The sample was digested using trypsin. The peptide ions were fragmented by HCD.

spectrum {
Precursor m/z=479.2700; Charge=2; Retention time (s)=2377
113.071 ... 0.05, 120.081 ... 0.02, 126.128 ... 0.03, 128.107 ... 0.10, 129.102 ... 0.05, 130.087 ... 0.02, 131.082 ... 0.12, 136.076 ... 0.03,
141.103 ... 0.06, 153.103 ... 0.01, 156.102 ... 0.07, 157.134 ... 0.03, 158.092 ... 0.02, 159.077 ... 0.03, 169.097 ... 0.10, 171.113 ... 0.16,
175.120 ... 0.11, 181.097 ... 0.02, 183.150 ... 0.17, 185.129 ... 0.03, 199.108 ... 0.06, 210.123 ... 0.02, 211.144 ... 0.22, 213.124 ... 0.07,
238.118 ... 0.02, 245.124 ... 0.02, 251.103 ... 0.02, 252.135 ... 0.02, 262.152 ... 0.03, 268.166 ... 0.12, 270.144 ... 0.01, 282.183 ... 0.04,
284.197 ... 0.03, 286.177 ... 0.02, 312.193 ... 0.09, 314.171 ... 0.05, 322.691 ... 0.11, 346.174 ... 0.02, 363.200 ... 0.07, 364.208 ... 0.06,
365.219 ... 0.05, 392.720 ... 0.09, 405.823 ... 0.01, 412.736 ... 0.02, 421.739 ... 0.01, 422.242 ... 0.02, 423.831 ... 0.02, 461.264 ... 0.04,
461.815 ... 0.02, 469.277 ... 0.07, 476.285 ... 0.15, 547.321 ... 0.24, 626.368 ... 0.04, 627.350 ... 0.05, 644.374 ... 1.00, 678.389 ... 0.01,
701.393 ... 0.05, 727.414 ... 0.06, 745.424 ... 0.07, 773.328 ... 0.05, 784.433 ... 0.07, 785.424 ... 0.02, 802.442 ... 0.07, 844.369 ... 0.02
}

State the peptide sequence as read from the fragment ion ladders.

The precursor sits at m/z 479.2700 with charge 2+, so the neutral mass is 956.525 Da.

y ladder as read from the C-terminus, with water plus a proton (19.018) as the base:
y1 175.120: +156.102 = R
y2 262.152: +87.032 = S
y3 363.200: +101.048 = T
y4 476.285: +113.085 = L/I
y5 547.321: +71.036 = A
y6 644.374: +97.053 = P
y7 745.424: +101.050 = T
y8 802.442: +57.018 = G
The last y ion falls 155.09 short of MH+, which corresponds to L/I with the terminal +42.01

Starting from a proton (1.007), the b series reads from the N-terminus:
b1 156.102: +155.095 = L/I with the terminal +42.01
b2 213.124: +57.022 = G
b3 314.171: +101.047 = T

[+42.0106]-LGTPALTSR is the matched peptide, and its calculated mass is 956.529 Da. The mass differences alone cannot distinguish L from I.

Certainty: probable, 90%
Annotated peaks: 644.374 -> y6, 547.321 -> y5, 171.113 -> internal TP-CO, 476.285 -> y4, 131.082 -> internal GT-CO, 175.120 -> y1, 322.691 -> y6^2+, 128.107 -> a1, 169.097 -> internal PA, 392.720 -> y8-H2O^2+, 745.424 -> y7, 213.124 -> b2, 156.102 -> b1, 784.433 -> y8-H2O, 363.200 -> y3, 802.442 -> y8, 141.103 -> internal PA-CO, 727.414 -> y7-H2O, 199.108 -> internal TP, 364.208 -> y7-H2O^2+, 627.350 -> y6-NH3, 314.171 -> b3, 626.368 -> y6-H2O, 282.183 -> internal PAL, 185.129 -> a2, 159.077 -> internal GT, 262.152 -> y2, 158.092 -> y1-NH3, 286.177 -> a3, 245.124 -> y2-NH3, 181.097 -> internal TP-H2O, 252.135 -> internal TPA-H2O, 346.174 -> y3-NH3, 785.424 -> y8-NH3, 678.389 -> b7-H2O, 270.144 -> internal TPA